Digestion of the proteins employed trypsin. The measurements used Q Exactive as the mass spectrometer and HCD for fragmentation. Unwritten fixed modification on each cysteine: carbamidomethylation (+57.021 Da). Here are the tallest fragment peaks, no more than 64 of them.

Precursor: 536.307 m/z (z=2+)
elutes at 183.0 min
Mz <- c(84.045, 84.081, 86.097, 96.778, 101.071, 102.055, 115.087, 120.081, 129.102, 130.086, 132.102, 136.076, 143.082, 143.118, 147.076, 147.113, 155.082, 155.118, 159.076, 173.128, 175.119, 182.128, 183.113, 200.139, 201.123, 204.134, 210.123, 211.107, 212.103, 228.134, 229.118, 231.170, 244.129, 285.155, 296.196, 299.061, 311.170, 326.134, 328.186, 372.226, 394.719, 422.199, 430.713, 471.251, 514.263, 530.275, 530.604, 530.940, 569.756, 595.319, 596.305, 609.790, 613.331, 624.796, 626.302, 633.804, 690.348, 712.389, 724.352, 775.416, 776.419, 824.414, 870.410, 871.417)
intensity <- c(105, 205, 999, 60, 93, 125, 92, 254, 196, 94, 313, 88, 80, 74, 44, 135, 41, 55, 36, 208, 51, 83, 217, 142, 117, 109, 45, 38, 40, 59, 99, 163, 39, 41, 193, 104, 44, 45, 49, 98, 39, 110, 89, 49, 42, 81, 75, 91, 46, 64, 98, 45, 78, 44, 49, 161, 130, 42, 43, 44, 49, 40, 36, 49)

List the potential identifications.
1. AASVANVVEVL, very strong

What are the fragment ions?
Imm-E-H2O (84.045), Imm-L/I (86.097), Imm-E (102.055), a2 (115.087), y1 (132.102), b2 (143.082), b3-H2O (212.103), y2 (231.170), VAN internal (285.155), b4-H2O (311.170), VVE internal (328.186), b6 (514.263), b7-H2O (595.319), b7-NH3 (596.305), b7 (613.331), b9-NH3 (824.414)

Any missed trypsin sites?
None.